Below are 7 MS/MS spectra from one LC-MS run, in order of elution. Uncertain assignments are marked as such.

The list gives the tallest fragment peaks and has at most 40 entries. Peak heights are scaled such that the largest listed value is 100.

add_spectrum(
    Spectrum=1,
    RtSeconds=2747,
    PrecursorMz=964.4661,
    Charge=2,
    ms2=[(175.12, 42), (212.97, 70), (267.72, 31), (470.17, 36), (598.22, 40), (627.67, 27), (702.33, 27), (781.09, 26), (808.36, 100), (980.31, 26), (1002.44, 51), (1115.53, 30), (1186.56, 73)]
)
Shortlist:
- VNTEGGAIALGHPLGASGC(triox)R - 0.35
Peak annotations: 808.36 [y8], 1186.56 [y12], 1002.44 [y10], 175.12 [y1], 598.22 [y6], 470.17 [y4], 1115.53 [y11]

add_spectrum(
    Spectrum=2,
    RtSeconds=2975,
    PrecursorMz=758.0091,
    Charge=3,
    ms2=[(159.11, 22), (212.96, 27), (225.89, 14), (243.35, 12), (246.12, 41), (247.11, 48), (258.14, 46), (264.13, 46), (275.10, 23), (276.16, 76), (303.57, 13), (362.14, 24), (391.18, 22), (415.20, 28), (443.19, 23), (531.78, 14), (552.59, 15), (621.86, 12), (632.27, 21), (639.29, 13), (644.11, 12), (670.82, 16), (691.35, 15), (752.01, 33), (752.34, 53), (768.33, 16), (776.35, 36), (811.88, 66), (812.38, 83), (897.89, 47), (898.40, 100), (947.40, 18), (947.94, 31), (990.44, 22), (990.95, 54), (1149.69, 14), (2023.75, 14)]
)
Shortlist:
- QYSVGDAPDYDRSQWLDEK - 0.85
Monoisotopic mass: 2271.0080 Da | Order not fixed by the main ion series: Q1-Y2, S3-V4, G5-D6, P8-L16, E18-K19
Peak annotations: 898.40 [y15++ isotope], 812.38 [y13++ isotope], 276.16 [y2], 811.88 [y13++], 990.95 [y17++], 752.34 [prec-NH3+++], 897.89 [y15++], 258.14 [y2-H2O], 264.13 [a2], 776.35 [y12++], 752.01 [prec-H2O+++], 415.20 [WLD internal], 362.14 [b3-NH3], 275.10 [b2-NH3], 990.44 [b17-NH3++], 391.18 [y3], 632.27 [b6-H2O]

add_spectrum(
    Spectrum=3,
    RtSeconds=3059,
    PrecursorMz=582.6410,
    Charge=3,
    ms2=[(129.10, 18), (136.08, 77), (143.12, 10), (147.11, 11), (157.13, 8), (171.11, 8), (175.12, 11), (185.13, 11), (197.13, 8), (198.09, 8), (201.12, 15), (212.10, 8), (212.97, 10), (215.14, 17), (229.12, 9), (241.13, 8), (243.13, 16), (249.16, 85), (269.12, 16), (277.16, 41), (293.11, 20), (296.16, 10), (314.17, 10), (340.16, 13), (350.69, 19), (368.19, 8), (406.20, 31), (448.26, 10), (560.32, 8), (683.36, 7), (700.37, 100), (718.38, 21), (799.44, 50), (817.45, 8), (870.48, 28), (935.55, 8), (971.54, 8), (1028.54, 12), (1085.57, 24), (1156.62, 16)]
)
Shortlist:
- IYELAAGGTAVGT(-h2o)GLNTR - 0.80
- IYELAAGGTAVGTGLNT(-h2o)R - 0.10
Too few site-determining ions to place the modification firmly.
Protein match: Fumarate hydratase, mitochondrial (FH, Q148D3) | Protein positions: 269-286
Peak annotations (top candidate): 700.37 [y7], 249.16 [a2], 136.08 [imm(Y)], 799.44 [y8], 277.16 [b2], 406.20 [b3], 870.48 [y9], 1085.57 [y12], 718.38 [b7], 293.11 [YE internal], 350.69 [y7++], 215.14 [EL-CO internal], 1156.62 [y13], 243.13 [EL internal], 1028.54 [y11], 175.12 [y1], 185.13 [LA internal], 314.17 [ELA internal], 143.12 [AV-CO internal], 296.16 [ELA-H2O internal], 560.32 [y5], 971.54 [y10], 198.09 [GT(-h2o)G internal], 368.19 [T(-h2o)GLN internal], 157.13 [LA-CO internal], 171.11 [AV internal], 683.36 [y7-NH3]

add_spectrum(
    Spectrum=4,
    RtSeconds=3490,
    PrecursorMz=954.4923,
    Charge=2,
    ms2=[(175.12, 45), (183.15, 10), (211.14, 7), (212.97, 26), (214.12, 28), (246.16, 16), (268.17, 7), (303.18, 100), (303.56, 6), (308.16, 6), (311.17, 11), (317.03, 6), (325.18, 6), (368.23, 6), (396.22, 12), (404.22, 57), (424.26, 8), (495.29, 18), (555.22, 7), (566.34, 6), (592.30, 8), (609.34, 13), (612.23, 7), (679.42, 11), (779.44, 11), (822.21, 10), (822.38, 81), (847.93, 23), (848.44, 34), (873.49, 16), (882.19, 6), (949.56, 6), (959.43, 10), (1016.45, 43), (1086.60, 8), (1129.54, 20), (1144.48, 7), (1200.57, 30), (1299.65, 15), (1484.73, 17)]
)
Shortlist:
- VNPLGGAVALGHPLGC(triox)TGAR - 0.90
Monoisotopic mass: 1906.9683 Da | Protein match: Acetyl-CoA acyltransferase 1 (ACAA1, Q3ZC41) | Protein positions: 366-385 | Order not fixed by the main ion series: V1-N2, G5-A7, P13-L14
Peak annotations: 303.18 [y3], 822.38 [y8], 404.22 [y4], 175.12 [y1], 1016.45 [y10], 848.44 [y18++ isotope], 1200.57 [y12], 214.12 [b2], 847.93 [y18++], 1129.54 [y11], 495.29 [PLGGAV internal], 1484.73 [y16], 246.16 [y2], 1299.65 [y13], 609.34 [b7], 311.17 [b3], 779.44 [b9], 183.15 [PL-CO internal], 959.43 [y9], 1086.60 [b12], 424.26 [b4], 592.30 [b7-NH3], 211.14 [PL internal], 268.17 [PLG internal], 555.22 [y5], 612.23 [y6], 325.18 [NPL internal]

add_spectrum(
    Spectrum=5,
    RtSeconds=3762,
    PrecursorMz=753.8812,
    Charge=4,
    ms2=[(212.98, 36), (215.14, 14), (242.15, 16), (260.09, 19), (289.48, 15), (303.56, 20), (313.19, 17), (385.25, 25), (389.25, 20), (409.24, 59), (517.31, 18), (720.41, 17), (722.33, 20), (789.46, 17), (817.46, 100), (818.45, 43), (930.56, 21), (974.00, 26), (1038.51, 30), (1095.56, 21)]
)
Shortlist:
- EAAEN(deam)SLVAYKAASDIAM(ox)TELPPTHPIR - 0.35
- EAAENSLVAYKAASDIAM(ox)TELPPTHPIR picked at isotope +1 - 0.25
A deamidated peptide is hard to tell from a heavier isotope of the unmodified one.
Peak annotations (top candidate): 817.46 [y7], 409.24 [y7++], 974.00 [y18-NH3++], 385.25 [y3], 930.56 [y8], 720.41 [y6]

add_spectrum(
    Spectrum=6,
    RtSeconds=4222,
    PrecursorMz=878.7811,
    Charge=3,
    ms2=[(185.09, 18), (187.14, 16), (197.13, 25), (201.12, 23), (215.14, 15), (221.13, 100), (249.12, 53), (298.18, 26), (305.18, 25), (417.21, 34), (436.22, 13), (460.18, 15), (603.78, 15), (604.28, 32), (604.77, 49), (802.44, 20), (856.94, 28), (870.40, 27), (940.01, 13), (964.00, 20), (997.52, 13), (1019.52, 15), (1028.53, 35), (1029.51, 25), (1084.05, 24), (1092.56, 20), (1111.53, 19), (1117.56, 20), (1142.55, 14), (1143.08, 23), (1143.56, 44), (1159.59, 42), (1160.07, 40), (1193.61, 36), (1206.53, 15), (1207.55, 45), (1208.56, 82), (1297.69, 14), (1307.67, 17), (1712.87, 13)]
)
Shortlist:
- TFTTQETITNAETAKEW(kyn)FLLSAK - 0.35
Peak annotations: 221.13 [a2], 1208.56 [b11], 249.12 [b2], 1193.61 [y21++], 1028.53 [y18++], 856.94 [y15++], 197.13 [TI-H2O internal], 305.18 [y3], 1084.05 [y19-NH3++], 1143.08 [y20++], 201.12 [y2-NH3], 964.00 [y17++], 1092.56 [y19++], 187.14 [TI-CO internal], 215.14 [TI internal], 1019.52 [y18-H2O++], 1297.69 [y11], 1712.87 [y15], 997.52 [y8]

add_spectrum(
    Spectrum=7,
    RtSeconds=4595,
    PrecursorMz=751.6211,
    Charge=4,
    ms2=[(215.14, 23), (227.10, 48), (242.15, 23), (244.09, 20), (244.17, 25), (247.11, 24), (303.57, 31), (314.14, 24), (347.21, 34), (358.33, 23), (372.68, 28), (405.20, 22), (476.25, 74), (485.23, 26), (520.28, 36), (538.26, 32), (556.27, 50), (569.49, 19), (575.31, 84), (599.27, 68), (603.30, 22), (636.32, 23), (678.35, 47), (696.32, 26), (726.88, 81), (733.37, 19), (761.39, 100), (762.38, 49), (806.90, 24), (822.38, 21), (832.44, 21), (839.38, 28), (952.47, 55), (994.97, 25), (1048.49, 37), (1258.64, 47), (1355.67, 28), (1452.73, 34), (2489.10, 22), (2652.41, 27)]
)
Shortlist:
- ELQNAPDAIPESGVEPPPLDTAWVEATR picked at isotope +1 - 0.90
Monoisotopic mass: 3001.4669 Da | Protein match: COP9 signalosome complex subunit 1 (GPS1, A0AAA9S1F3) | Protein positions: 327-354 | Order not fixed by the main ion series: E1-N4, P6-A8, P10-E15, P18-L19, D20-T21, A26-R28
Peak annotations: 761.39 [y6], 575.31 [y5], 726.88 [y13++], 476.25 [y4], 599.27 [PESGVE internal], 952.47 [b9], 556.27 [b5], 227.10 [PE internal], 678.35 [y12++], 1258.64 [y11], 1048.49 [y9], 520.28 [PPPLD internal], 1452.73 [y13], 347.21 [y3], 538.26 [b5-H2O], 839.38 [b8], 372.68 [y6-NH3++], 1355.67 [y12], 485.23 [b4], 215.14 [a2], 242.15 [LQ internal], 832.44 [y7]

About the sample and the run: The sample analysed here came from Bos taurus. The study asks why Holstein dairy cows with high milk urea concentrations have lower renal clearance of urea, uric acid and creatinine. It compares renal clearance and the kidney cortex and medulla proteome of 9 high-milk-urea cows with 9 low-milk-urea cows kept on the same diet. Recorded for this sample: strain: German Holstein; material: kidney cortex and medulla; medium: total mixed ration, 15% crude protein. The proteins underwent trypsin digestion. Recorded on Q Exactive HF.